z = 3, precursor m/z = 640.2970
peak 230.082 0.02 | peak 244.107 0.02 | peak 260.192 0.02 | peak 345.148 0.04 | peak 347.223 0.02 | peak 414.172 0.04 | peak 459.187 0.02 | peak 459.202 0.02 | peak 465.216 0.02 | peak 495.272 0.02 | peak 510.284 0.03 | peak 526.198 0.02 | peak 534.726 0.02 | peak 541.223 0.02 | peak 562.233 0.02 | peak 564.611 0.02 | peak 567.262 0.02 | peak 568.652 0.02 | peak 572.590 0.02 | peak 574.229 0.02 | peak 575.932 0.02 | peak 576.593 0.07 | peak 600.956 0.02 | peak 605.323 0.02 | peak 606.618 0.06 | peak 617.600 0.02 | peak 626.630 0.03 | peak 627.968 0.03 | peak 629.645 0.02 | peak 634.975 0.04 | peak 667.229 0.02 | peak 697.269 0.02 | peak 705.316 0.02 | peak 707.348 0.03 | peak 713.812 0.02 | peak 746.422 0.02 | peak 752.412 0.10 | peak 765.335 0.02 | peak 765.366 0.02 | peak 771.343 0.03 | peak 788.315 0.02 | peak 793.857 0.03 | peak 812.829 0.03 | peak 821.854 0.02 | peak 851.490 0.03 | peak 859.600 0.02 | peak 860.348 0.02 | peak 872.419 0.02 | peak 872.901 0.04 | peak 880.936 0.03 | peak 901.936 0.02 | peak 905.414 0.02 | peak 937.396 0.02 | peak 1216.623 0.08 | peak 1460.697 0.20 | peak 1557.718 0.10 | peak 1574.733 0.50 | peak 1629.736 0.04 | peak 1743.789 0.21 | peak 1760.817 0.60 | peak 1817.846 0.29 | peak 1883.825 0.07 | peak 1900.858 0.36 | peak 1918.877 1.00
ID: TGWNDENNHVIEYSLK, 0.99
Precursor error: -8.6 ppm
Share of listed intensity explained: 71%
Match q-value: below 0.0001
Matched peaks:
peak 230.082 0.02 (?) | peak 244.107 0.02 (GW internal) | peak 260.192 0.02 (y2) | peak 345.148 0.04 (?) | peak 347.223 0.02 (y3) | peak 414.172 0.04 (?) | peak 459.187 0.02 (?) | peak 459.202 0.02 (b4) | peak 465.216 0.02 (NNHV internal) | peak 495.272 0.02 (?) | peak 510.284 0.03 (y4) | peak 526.198 0.02 (b9-NH3++) | peak 534.726 0.02 (?) | peak 541.223 0.02 (?) | peak 562.233 0.02 (?) | peak 564.611 0.02 (?) | peak 567.262 0.02 (?) | peak 568.652 0.02 (?) | peak 572.590 0.02 (?) | peak 574.229 0.02 (b5) | peak 575.932 0.02 (?) | peak 576.593 0.07 (?) | peak 600.956 0.02 (?) | peak 605.323 0.02 (?) | peak 606.618 0.06 (y15+++) | peak 617.600 0.02 (?) | peak 626.630 0.03 (?) | peak 627.968 0.03 (?) | peak 629.645 0.02 (?) | peak 634.975 0.04 (?) | peak 667.229 0.02 (?) | peak 697.269 0.02 (?) | peak 705.316 0.02 (b12++) | peak 707.348 0.03 (?) | peak 713.812 0.02 (?) | peak 746.422 0.02 (?) | peak 752.412 0.10 (y6) | peak 765.335 0.02 (?) | peak 765.366 0.02 (?) | peak 771.343 0.03 (?) | peak 788.315 0.02 (?) | peak 793.857 0.03 (?) | peak 812.829 0.03 (?) | peak 821.854 0.02 (b14-NH3++) | peak 851.490 0.03 (y7) | peak 859.600 0.02 (?) | peak 860.348 0.02 (?) | peak 872.419 0.02 (y14-NH3++) | peak 872.901 0.04 (?) | peak 880.936 0.03 (?) | peak 901.936 0.02 (?) | peak 905.414 0.02 (?) | peak 937.396 0.02 (?) | peak 1216.623 0.08 (y10) | peak 1460.697 0.20 (y12) | peak 1557.718 0.10 (y13-NH3) | peak 1574.733 0.50 (y13) | peak 1629.736 0.04 (?) | peak 1743.789 0.21 (y14-NH3) | peak 1760.817 0.60 (y14) | peak 1817.846 0.29 (y15) | peak 1883.825 0.07 (?) | peak 1900.858 0.36 (?) | peak 1918.877 1.00 (precursor)

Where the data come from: Proteins were proteolysed with trypsin.